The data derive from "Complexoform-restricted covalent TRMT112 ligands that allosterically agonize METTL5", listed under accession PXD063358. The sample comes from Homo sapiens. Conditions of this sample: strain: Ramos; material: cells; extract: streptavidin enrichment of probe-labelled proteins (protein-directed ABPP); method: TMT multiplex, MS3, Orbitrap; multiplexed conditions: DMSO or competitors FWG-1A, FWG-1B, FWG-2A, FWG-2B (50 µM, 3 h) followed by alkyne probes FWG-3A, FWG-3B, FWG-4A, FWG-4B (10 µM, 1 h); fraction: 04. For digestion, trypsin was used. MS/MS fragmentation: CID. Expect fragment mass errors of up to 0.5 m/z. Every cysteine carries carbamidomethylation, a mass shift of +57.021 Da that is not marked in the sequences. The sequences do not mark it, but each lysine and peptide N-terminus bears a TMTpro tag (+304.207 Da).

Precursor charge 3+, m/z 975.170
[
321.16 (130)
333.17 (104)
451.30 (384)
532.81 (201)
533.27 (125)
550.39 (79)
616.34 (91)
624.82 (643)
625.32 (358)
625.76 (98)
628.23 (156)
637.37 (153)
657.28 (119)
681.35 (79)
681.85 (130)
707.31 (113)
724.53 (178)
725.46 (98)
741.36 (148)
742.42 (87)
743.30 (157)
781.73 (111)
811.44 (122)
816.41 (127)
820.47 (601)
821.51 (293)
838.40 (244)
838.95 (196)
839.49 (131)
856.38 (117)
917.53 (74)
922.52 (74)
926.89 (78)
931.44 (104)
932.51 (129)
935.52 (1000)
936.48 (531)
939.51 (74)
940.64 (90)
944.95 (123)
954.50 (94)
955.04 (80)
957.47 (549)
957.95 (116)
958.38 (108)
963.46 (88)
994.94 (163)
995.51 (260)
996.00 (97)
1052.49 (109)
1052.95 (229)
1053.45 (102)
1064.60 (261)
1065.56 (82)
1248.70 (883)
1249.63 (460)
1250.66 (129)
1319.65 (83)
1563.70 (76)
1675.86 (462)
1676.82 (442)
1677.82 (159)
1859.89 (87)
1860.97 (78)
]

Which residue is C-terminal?
It is lysine (K).

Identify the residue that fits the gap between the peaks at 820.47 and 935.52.
The interval measures 115.05 and matches aspartate (D), residue mass 115.03.

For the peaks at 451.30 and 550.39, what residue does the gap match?
The interval measures 99.09 and matches valine (V), residue mass 99.07.

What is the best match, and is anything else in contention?
DSSIIDPGTEQDLPSPENSSVK
Estimated confidence: 0.99

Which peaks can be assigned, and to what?
451.30 -> y1, 550.39 -> y2, 637.37 -> y3, 1064.60 -> y7, 532.81 -> y7 2+, 1248.70 -> y9, 624.82 -> y9 2+, 681.35 -> y10 2+, 995.51 -> y16 2+, 1052.95 -> y17 2+, 707.31 -> b4, 820.47 -> b5, 935.52 -> b6, 1319.65 -> b10, 781.73 -> b12 2+, 1675.86 -> b13, 1859.89 -> b15, 917.53 -> b6-H2O, 724.53 -> y4 or b11 2+, 838.40 -> b13 2+ or y5, 936.48 -> b6 M+1, 1065.56 -> y7 M+1, 1249.63 -> y9 M+1, 1676.82 -> b13 M+1, 1860.97 -> b15 M+1

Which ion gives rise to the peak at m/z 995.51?
That peak, m/z 995.51, is y16 2+: the last 16 residues (PGTEQDLPSPENSSVK), charge 2+.